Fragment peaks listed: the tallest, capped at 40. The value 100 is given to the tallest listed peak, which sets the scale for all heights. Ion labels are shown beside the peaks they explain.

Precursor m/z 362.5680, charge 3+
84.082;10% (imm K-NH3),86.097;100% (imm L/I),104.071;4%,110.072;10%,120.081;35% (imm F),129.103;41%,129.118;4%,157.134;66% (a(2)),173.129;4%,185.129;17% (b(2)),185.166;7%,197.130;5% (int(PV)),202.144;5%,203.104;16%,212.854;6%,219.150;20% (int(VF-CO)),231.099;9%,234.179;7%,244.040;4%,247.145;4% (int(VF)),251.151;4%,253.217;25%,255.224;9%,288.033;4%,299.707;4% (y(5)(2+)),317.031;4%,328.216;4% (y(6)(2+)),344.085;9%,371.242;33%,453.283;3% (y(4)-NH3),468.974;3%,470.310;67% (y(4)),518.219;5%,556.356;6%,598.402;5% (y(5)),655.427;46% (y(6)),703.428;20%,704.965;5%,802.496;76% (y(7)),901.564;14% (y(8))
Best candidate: ALVFGKPVRV [almost certain, 99%]
Modifications: none
Mass error: +5.9 ppm
Protein match: Matrin-3 (MATR3, P43243)
Protein positions: 459-468
Species: Homo sapiens
Observed mass: 1084.682 Da

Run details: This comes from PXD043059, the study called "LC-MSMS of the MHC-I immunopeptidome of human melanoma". In terms of species, the sample is from Homo sapiens. Recorded for this sample: extract: MHC class I immunoprecipitated peptides. Proteolytic digestion was not part of the sample preparation. MS used: orbitrap.